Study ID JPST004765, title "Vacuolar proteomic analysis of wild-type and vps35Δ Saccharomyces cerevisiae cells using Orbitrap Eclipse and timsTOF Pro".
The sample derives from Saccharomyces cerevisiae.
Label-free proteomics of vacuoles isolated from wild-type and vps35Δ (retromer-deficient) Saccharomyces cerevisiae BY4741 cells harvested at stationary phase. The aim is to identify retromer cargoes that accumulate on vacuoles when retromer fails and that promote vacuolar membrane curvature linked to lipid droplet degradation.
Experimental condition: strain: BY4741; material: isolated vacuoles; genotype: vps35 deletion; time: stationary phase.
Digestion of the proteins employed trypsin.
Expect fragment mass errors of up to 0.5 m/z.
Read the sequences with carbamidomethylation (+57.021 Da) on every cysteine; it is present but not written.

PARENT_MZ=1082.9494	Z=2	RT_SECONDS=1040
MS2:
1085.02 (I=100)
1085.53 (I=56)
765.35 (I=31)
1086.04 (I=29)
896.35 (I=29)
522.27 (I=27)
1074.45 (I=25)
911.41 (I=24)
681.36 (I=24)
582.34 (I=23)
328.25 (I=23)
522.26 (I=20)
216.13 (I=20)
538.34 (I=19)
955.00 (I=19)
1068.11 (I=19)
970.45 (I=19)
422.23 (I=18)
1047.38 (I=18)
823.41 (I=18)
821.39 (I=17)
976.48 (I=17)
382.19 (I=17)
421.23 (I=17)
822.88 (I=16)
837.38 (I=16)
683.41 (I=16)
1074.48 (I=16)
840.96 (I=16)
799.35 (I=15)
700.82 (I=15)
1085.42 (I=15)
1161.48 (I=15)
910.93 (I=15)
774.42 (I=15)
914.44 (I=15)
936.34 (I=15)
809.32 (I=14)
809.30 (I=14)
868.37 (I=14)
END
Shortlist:
1. HDFYMDSYELVENTCNK, probability 90%
Mods: only the fixed ones
Calculated mass: 2163.8878 Da
Precursor mass error: -1.6 ppm
Share of listed intensity explained: 19%
Bonds covered: 5 of 16
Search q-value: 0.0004
From protein: Protein IVY1 (IVY1, Q04934)
Protein's organism: Saccharomyces cerevisiae
Fragment assignments: 382.19 b3-H2O, 421.23 y3, 522.27 y4, 700.82 b11++, 765.35 y6, 809.32 b6, 868.37 a7, 896.35 b7